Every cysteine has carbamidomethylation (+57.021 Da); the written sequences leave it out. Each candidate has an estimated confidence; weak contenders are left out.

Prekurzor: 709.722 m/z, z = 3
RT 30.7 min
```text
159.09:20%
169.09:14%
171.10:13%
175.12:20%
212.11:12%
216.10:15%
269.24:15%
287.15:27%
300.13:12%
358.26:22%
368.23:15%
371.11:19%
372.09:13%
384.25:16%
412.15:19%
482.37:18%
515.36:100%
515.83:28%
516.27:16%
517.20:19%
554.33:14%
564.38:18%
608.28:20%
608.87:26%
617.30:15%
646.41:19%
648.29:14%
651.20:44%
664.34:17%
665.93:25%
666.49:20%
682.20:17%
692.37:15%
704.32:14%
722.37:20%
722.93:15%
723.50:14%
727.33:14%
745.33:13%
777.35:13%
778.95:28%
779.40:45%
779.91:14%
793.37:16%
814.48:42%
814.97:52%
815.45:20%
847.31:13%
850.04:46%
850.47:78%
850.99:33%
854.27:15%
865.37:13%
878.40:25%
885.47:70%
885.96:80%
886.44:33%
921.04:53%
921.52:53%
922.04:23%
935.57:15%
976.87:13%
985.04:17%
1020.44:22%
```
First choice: ASQAAAALLDADKRVAELSAR
Confidence in the match: near certain
Competing matches: nothing close
Mods: none
Theoretical neutral mass: 2126.1444 Da
Intensity explained: 39%
Bonds covered: 13 of 20
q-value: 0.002
Source protein: NAD(P)-binding domain-containing protein (CHLRE_06g269050v5, A0A2K3DN68)
Protein positions: 365-385
Precursor neutral mass: 2126.144 Da
Ions assigned: 159.09 b2 | 175.12 y1 | 287.15 b3 | 358.26 b4 | 412.15 b5-NH3 | 515.36 y9++ | 554.33 b7-NH3 | 608.28 y11++ | 646.41 y6 | 665.93 y12++ | 692.37 b14++ | 722.37 y13++ | 745.33 y7 | 778.95 y14++ | 814.48 y15++ | 850.47 y16++ | 885.96 y17++ | 921.04 y18++ | 985.04 y19++

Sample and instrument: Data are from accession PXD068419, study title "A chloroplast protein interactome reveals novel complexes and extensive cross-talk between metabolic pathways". Organism of origin: Chlamydomonas reinhardtii. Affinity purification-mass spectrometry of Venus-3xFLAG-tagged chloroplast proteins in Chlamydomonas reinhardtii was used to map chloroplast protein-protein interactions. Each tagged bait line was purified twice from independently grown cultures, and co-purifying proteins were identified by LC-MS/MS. Experimental condition: material: cells; genotype: expressing Venus-3xFLAG-tagged chloroplast protein; treatment: anti-FLAG affinity purification; medium: TP medium, air bubbling, 150 umol photons m-2 s-1 light; extract: FLAG pull-down eluate, in-gel tryptic digest. Protease: trypsin. Spectrometer: Orbitrap Fusion Lumos. Expect fragment mass errors of up to 0.5 m/z.